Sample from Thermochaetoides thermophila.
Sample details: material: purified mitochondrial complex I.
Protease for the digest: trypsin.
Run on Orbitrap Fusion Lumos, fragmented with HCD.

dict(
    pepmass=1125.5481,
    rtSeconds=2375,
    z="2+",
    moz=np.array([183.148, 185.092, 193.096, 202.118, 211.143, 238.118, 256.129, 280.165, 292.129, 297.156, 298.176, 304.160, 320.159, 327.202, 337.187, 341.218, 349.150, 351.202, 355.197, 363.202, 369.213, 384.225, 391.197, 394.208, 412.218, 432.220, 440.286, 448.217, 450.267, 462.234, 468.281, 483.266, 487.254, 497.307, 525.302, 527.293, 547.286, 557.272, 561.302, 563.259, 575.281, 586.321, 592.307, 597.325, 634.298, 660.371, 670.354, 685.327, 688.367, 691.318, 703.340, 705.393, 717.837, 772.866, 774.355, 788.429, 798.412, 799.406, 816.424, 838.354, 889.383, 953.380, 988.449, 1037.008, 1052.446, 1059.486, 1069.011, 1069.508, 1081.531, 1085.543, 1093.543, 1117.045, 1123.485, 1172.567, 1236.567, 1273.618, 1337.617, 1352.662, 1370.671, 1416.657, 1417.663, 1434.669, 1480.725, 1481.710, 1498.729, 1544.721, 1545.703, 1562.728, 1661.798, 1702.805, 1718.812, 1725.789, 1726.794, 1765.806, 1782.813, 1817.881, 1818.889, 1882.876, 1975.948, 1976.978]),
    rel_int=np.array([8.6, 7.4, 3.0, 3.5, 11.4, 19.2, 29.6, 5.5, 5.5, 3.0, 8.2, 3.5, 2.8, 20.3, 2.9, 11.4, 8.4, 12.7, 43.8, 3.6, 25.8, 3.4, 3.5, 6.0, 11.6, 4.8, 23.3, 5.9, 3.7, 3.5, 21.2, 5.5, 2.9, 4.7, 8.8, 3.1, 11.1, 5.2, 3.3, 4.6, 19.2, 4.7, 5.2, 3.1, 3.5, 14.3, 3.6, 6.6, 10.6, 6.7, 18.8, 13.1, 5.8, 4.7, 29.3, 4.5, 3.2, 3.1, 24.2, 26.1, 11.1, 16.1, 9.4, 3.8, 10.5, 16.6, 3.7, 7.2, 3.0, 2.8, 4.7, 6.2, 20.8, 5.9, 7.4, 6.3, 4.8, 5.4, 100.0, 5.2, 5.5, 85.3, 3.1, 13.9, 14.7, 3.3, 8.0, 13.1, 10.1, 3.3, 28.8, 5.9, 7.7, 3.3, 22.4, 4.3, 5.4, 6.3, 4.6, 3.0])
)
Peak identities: y2 +ER at 304.16, y3 +Q at 432.22, y4 +M at 563.26, y5 +A at 634.30, y6 +G at 691.32, y7 +M(+15.99) at 838.35, y8 +D at 953.38, y9 +V at 1052.45, y10 +A at 1123.49, y11 +L at 1236.57, y12 +T at 1337.62, y13 +P at 1434.67, y13^2+ at 717.84, y14 +Q at 1562.73, y15 +Y at 1725.79, y16 +G at 1782.81, y20^2+ at 1069.01, b2 +IP at 211.14, b3 +S at 298.18, b4 +A at 369.21, b5 +V at 468.28, b6 +G at 525.30, b7 +Y at 688.37, b8 +Q at 816.42, b18 at 1818.89, y7-CH4SO at 774.36, y8-CH4SO at 889.38, y9-CH4SO at 988.45, y10-CH4SO at 1059.49, y11-CH4SO at 1172.57, y12-CH4SO at 1273.62, y13-CH4SO at 1370.67, y13-H2O at 1416.66, y14-CH4SO at 1498.73, y14-H2O at 1544.72, y14-NH3 at 1545.70, y14-H2O^2+ at 772.87, y15-CH4SO at 1661.80, y16-CH4SO at 1718.81, y17-CH4SO at 1817.88, y19-CH4SO at 1975.95, y20-CH4SO^2+ at 1037.01, b3-H2O at 280.17, b4-H2O at 351.20, b5-H2O at 450.27, b7-H2O at 670.35, b8-H2O at 798.41, a2 at 183.15, a4 at 341.22, a5 at 440.29, a6 at 497.31, a7 at 660.37, a8 at 788.43, precursor-CH4SO^2+ at 1093.54, PS internal at 185.09, PSA-H2O internal at 238.12, PSA internal at 256.13, YQ internal at 292.13, VGY internal at 320.16, GYQ internal at 349.15, PSAV internal at 355.20, AVGY internal at 391.20, PSAVG internal at 412.22, VGYQ internal at 448.22, PSAVGY internal at 575.28, PTLAVD internal at 597.33, y20^2+ iso1 at 1069.51, y13-H2O iso1 at 1417.66, y15 iso1 at 1726.79
Top hit: IPSAVGYQPTLAVDM(+15.99)GAMQER
Probability correct: 99%
Runners-up: -
Modifications: oxidation on M15 | Molecular formula: C96H156N26O32S2 | Calculated monoisotopic mass: 2249.0820 Da | Mass error: -0.2 ppm | Explained intensity: 83% | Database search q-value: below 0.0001 | Protein match: ATP synthase subunit beta (CTHT_0006240, G0RYC9) | Location: 317-337 | Neutral mass: 2249.082 Da | Residues the ladder does not order: E20-R21